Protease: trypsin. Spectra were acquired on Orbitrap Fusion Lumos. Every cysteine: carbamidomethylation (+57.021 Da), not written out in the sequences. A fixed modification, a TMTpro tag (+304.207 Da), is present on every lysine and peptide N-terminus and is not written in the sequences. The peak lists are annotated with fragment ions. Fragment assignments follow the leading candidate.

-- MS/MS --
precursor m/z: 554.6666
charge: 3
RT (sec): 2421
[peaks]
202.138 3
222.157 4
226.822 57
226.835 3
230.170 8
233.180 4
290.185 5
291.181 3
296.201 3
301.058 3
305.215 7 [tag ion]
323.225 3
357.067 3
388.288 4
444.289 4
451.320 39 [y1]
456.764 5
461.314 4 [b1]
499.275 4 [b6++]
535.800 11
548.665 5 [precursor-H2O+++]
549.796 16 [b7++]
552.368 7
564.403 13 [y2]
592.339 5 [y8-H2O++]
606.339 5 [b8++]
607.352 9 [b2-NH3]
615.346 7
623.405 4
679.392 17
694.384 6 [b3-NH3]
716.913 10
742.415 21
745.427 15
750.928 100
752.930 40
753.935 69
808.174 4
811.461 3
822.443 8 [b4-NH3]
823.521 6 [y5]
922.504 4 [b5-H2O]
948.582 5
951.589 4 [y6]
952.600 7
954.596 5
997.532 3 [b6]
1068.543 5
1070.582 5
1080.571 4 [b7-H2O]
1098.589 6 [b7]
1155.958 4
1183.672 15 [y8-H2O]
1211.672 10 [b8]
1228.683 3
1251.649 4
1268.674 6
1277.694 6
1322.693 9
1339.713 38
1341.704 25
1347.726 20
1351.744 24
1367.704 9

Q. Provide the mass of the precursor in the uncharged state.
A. The calculation (m/z − 1.00728) × 3 returns 1660.978 Da.

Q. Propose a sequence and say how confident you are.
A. RYSQTGTLK (confidence 0.99)

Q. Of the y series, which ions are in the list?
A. y1, y2, y5 and y6.

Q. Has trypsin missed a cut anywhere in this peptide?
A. The missed-cleavage count is 1, with no cut after R1.

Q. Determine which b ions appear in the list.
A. b1, b6, b7 and b8.

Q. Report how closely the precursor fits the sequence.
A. Compared with the calculated m/z (554.6659), the error amounts to +1.3 ppm.